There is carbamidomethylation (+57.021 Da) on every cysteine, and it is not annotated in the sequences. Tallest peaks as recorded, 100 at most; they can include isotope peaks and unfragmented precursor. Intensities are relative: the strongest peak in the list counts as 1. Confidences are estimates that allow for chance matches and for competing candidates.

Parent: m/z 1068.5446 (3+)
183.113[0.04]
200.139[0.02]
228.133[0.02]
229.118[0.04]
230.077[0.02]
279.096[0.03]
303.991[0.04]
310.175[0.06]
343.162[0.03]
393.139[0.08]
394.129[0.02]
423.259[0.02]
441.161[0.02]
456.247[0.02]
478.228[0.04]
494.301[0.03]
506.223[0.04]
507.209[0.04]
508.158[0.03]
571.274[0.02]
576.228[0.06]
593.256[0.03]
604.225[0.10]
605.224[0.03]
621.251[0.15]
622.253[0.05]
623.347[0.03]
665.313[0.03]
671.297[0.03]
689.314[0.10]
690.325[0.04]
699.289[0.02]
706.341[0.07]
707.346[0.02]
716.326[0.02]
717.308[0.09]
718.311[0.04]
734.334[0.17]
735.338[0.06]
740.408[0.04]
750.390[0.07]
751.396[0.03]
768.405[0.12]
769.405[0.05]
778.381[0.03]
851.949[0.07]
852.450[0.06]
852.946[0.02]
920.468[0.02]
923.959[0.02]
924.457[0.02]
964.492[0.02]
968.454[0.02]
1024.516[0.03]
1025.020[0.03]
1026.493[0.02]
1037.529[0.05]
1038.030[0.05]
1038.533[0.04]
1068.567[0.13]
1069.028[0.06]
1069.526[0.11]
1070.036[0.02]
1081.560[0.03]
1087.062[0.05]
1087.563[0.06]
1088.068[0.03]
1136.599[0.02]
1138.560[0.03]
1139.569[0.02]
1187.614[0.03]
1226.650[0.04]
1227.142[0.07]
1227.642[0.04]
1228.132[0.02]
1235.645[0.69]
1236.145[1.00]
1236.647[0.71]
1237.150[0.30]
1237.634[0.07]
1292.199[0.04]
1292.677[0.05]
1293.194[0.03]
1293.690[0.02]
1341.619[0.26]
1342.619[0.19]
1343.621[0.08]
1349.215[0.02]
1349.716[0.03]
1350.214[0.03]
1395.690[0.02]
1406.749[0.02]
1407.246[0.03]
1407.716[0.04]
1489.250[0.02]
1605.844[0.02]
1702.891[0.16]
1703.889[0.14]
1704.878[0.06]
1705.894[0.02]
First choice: LDYDNIPTVVFSHPPIGTVGLTEDEAIYK 0.99
Mods: none; Formula: C147H223N33O47; Calculated monoisotopic mass: 3202.6074 Da; Share of listed intensity explained: 73%; Backbone bonds with an ion: 20 of 28; Protein: Glutathione reductase (GSR, E1BKZ1); Organism: Bos taurus; Order not shown by the fragments: L1-D2, P7-T8, F11-S12, P15-I16, G17-T18, T22-D24, Y28-K29
Marked peaks: 200.139 is int NI-CO, 228.133 is int NI, 229.118 is b2, 230.077 is int DN, 279.096 is int DY, 310.175 is y2, 343.162 is int DNI, 393.139 is int YDN, 423.259 is y3, 494.301 is y4, 506.223 is int YDNI, 507.209 is b4, 593.256 is a5, 604.225 is b5-NH3, 605.224 is b5-NH3 iso1, 621.251 is b5, 622.253 is b5 iso1, 623.347 is y5, 706.341 is a6, 707.346 is a6 iso1, 716.326 is b6-H2O, 717.308 is b6-NH3, 718.311 is b6-NH3 iso1, 734.334 is b6, 735.338 is b6 iso1, 851.949 is y16++, 852.450 is y16++ iso1, 852.946 is y16++ iso2, 920.468 is y17++, 968.454 is y8, 1024.516 is b19-H2O++, 1025.020 is b19-H2O++ iso1, 1037.529 is y19++, 1038.030 is y19++ iso1, 1038.533 is y19++ iso2, 1081.560 is y9, 1087.062 is y20++, 1087.563 is y20++ iso1, 1088.068 is y20++ iso2, 1136.599 is y21++, 1138.560 is y10, 1139.569 is y10 iso1, 1226.650 is y23-H2O++, 1227.142 is y23-NH3++, 1227.642 is y23-NH3++ iso1, 1235.645 is y23++, 1236.145 is y23++ iso1, 1236.647 is y23++ iso2, 1237.150 is y23++ iso3, 1237.634 is y11, 1292.199 is y24++, 1349.215 is y25++, 1349.716 is y25++ iso1, 1350.214 is y25++ iso2, 1395.690 is y13, 1406.749 is y26++, 1407.246 is y26++ iso1, 1605.844 is y15, 1702.891 is y16, 1703.889 is y16 iso1, 1704.878 is y16 iso2, 1705.894 is y16 iso3

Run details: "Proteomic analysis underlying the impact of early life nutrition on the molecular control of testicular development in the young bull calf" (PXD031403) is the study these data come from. The sample comes from Bos taurus. Proteolytic enzyme: trypsin. The measurements used Q Exactive as the mass spectrometer and HCD for fragmentation.